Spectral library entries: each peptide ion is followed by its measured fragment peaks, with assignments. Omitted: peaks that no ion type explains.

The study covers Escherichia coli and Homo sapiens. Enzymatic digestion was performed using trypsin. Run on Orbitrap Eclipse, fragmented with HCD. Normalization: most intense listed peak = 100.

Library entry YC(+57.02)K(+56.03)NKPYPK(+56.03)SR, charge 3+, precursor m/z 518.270
1045.578 <9> [y8] 803.441 <95> [y6] 706.388 <14> [y5] 695.369 <42> [y10²⁺] 686.859 <11> [y10-NH3²⁺]
615.354 <34> [y9²⁺] 543.326 <96> [y4] 508.223 <8> [b3] 466.273 <9> [y7²⁺] 446.273 <8> [y3]
402.223 <8> [y6²⁺] 324.101 <9> [b2] 262.151 <8> [y2] 175.119 <49> [y1] 136.076 <100> [immonium Y]
Confidence in the match: fairly confident